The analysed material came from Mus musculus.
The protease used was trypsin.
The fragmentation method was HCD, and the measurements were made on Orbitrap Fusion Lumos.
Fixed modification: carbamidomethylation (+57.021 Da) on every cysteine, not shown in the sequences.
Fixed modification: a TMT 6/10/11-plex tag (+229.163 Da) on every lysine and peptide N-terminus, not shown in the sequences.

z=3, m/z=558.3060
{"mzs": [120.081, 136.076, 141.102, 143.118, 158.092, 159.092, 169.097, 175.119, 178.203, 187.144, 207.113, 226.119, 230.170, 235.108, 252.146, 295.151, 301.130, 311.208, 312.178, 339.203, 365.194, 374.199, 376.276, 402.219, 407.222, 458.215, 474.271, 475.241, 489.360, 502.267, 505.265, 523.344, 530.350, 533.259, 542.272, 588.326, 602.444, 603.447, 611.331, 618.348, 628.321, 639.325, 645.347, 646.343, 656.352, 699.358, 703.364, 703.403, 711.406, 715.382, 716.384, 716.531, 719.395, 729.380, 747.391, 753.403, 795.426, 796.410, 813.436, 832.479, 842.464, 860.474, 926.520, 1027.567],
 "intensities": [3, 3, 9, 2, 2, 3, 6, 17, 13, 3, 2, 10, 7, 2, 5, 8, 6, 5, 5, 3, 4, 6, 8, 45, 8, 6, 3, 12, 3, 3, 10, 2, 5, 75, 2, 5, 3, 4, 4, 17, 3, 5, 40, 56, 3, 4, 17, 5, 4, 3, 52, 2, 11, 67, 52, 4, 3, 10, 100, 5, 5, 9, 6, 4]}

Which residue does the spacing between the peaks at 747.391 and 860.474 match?
Here the gap is 113.083, a match for leucine or isoleucine (L/I) with its residue mass of 113.084.

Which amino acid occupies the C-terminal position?
Arginine (R)

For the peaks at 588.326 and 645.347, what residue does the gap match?
Measured gap 57.021 versus residue mass 57.021: a match to glycine (G).

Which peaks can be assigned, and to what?
136.076 → imm(Y)
141.102 → PA-28 internal
158.092 → y1-17
169.097 → PA internal
175.119 → y1
226.119 → PAG internal
230.170 → tag ion
295.151 → y2-17
301.130 → YH internal
312.178 → y2
339.203 → LPAG internal
402.219 → b2
407.222 → y7^2+
458.215 → y3-17
475.241 → y3
502.267 → PAGIY internal
505.265 → a3
533.259 → b3
588.326 → y4
618.348 → a4
639.325 → PAGIYH internal
645.347 → y5
646.343 → b4
699.358 → y6-17
716.384 → y6
719.395 → a5
729.380 → b5-18
747.391 → b5
796.410 → y7-17
813.436 → y7
832.479 → a6
842.464 → b6-18
860.474 → b6
926.520 → y8
1027.567 → y9

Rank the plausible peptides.
GDMITLPAGIYHR (confidence 99%)

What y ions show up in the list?
y1, y2, y3, y4, y5, y6, y7, y8 and y9.